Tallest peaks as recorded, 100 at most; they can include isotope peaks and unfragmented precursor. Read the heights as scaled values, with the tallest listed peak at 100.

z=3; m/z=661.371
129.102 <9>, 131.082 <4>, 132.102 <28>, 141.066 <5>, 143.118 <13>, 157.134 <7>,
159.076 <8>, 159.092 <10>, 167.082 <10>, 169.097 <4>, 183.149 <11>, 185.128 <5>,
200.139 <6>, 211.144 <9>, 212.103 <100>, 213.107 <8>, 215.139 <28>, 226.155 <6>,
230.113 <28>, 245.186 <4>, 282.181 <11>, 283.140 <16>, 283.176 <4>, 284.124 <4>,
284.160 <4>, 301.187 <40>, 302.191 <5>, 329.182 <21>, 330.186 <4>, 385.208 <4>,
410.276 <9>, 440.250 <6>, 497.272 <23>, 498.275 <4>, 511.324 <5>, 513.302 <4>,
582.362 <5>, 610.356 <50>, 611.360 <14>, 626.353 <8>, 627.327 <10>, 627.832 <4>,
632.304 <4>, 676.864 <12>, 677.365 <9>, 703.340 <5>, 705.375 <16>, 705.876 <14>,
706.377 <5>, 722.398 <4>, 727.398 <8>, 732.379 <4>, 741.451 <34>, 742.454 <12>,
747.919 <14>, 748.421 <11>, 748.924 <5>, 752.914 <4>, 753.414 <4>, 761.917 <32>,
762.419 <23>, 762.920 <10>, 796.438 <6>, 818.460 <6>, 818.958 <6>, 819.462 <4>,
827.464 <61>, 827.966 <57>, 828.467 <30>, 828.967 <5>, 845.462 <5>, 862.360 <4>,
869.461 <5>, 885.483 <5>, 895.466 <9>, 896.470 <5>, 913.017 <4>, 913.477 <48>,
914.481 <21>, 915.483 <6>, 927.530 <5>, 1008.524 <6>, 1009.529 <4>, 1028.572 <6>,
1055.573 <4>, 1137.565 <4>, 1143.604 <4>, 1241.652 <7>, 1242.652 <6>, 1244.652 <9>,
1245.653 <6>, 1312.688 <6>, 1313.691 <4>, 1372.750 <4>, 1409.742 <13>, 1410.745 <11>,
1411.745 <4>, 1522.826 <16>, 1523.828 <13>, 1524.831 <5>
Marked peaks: a2 = 131.082, y1 = 132.102, b2-H2O = 141.066, internal-LA-CO = 157.134, b2 = 159.076, immonium W = 159.092, internal-PL-CO = 183.149, internal-LA = 185.128, internal-AK = 200.139, internal-PL = 211.144, b3-H2O = 212.103, b3-H2O isotope = 213.107, internal-PK = 226.155, b3 = 230.113, y2 = 245.186, internal-PLA = 282.181, a4 = 301.187, a4 isotope = 302.191, b4 = 329.182, b4 isotope = 330.186, internal-DVGI = 385.208, internal-PLAK = 410.276, internal-PKDV = 440.250, internal-PKDVG = 497.272, internal-PKDVG isotope = 498.275, internal-PLAKT = 511.324, a7 = 582.362, b7 = 610.356, b7 isotope = 611.360, internal-PLAKTD = 626.353, y13++ = 722.398, y7 = 741.451, y7 isotope = 742.454, y15-H2O++ = 818.460, y15-NH3++ = 818.958, y15-NH3++ isotope = 819.462, y15++ = 827.464, y15++ isotope = 827.966, y15++ 2nd isotope = 828.467, y15++ 3rd isotope = 828.967, b17++ = 869.461, y8 = 927.530, y9 = 1028.572, b11 = 1055.573, y10 = 1143.604, b12 = 1241.652, b12 isotope = 1242.652, y11 = 1244.652, y11 isotope = 1245.653, y12 = 1372.750
Match: ASAVPLAKTDTWPKDVGIL (firm, 99%)
Mods: none
Monoisotopic mass: 1981.0884 Da
Bonds covered: 12 of 18
Protein match: Hydroxymethylglutaryl-CoA synthase, mitochondrial (HMGCS2, P54868)
Position in protein: 39-57
Taxon: Homo sapiens
Measured neutral mass: 1981.091 Da
Order not fixed by the main ion series: A1-S2, P5-L6, P13-G17

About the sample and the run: Sample from Homo sapiens. Recorded for this sample: extract: HLA-I bound peptides (immunoprecipitation). A protease was not used on the sample before the peptides were measured. Fragmentation: HCD; instrument: Orbitrap Fusion Lumos.